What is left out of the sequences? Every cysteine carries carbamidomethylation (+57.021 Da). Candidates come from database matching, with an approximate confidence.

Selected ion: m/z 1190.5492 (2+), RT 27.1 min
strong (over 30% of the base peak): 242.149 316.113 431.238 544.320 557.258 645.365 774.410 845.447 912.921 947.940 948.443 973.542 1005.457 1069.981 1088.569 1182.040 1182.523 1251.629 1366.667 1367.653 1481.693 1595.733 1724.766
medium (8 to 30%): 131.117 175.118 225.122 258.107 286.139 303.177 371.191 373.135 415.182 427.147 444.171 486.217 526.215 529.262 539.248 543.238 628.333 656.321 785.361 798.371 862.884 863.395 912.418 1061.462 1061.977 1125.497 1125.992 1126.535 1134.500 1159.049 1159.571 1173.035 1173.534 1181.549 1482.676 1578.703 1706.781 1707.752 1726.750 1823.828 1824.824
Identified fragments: 175.118 -> y1+ | 303.177 -> y2+ | 431.238 -> y3+ | 544.320 -> y4+ | 645.365 -> y5+ | 774.410 -> y6+ | 845.447 -> y7+ | 973.542 -> y8+ | 1088.569 -> y9+ | 1251.629 -> y10+ | 1366.667 -> y11+ | 1481.693 -> y12+ | 1595.733 -> y13+ | 798.371 -> y13++ | 1724.766 -> y14+ | 862.884 -> y14++ | 1823.828 -> y15+ | 912.418 -> y15++ | 947.940 -> y16++ | 1005.457 -> y17++ | 1069.981 -> y18++ | 242.149 -> b2+ | 371.191 -> b3+ | 486.217 -> b4+ | 557.258 -> b5+ | 656.321 -> b6+ | 785.361 -> b7+ | 628.333 -> y5-NH3+ | 1578.703 -> y13-NH3+ | 1706.781 -> y14-H2O+ | 1707.752 -> y14-NH3+ | 1061.462 -> y18-NH3++ | 1125.497 -> y19-NH3++ | 225.122 -> b2-NH3+ | 539.248 -> b5-H2O+ | 529.262 -> a5+ | 1181.549 -> p-H2O++ | 1182.040 -> p-NH3++ | 258.107 -> internal-QE | 286.139 -> internal-DAV | 316.113 -> internal-EDA | 373.135 -> internal-QED | 415.182 -> internal-EDAV | 444.171 -> internal-QEDA | 912.921 -> y15++ iso1 | 948.443 -> y16++ iso1 | 1125.992 -> y19-NH3++ iso1 | 1824.824 -> y15+ iso1
Best candidate: LQEDAVENDDYDKAETLQQR
Match confidence: high, 99%
Close rivals: -
PTMs: none
Monoisotopic mass: 2379.0826 Da
Precursor mass error: +0.5 ppm
Backbone bonds with an ion: 18 of 19
Measured neutral mass: 2379.084 Da
Stretches of unproven order: L1-Q2

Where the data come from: Recorded for this sample: run type: standard. Fragmentation: HCD. Material: synthetic peptides.